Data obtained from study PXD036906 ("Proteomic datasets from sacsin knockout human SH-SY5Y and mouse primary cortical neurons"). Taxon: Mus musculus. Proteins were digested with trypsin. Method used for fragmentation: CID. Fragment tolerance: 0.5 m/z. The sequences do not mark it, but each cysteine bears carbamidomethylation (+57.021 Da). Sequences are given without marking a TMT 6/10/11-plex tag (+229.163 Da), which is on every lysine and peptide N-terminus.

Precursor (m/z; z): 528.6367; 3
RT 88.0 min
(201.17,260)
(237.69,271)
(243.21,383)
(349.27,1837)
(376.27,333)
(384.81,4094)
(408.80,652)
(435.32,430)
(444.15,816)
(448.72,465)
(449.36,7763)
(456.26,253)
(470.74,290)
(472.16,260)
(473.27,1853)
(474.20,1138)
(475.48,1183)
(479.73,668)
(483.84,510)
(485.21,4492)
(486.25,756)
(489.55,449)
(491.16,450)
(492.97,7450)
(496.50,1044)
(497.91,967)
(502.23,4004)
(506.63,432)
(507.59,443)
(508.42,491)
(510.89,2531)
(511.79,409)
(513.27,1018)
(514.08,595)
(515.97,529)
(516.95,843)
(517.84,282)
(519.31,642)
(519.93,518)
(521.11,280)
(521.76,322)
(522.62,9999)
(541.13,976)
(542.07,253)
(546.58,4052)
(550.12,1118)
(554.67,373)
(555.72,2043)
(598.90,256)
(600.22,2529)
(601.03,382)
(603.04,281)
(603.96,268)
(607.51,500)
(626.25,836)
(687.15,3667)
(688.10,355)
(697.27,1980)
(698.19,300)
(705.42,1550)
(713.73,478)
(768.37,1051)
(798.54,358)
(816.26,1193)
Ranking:
#1 VLALAAESDPNVR (99%)
PTMs: only the fixed ones | Chemical formula: C66[13C]4H119N18[15N]O22 | Monoisotopic mass: 1582.8882 Da | Precursor mass error: +0.1 ppm | Matched intensity: 60% | Order not fixed by the main ion series: V1-A3, P10-V12
Peak annotations:
| m/z | ion |
|---|---|
| 349.27 | b5(2+) |
| 384.81 | b6(2+) |
| 444.15 | y8(2+) |
| 449.36 | b7(2+) |
| 479.73 | y9(2+) |
| 485.21 | y4 |
| 486.25 | y4 M+1 |
| 492.97 | b8(2+) |
| 513.27 | b3 |
| 522.62 | p-18(3+) |
| 541.13 | b9-18(2+) |
| 550.12 | b9(2+) |
| 600.22 | y5 |
| 601.03 | y5 M+1 |
| 626.25 | b4 |
| 687.15 | y6 |
| 688.10 | y6 M+1 |
| 705.42 | b12(2+) |
| 768.37 | b6 |
| 816.26 | y7 |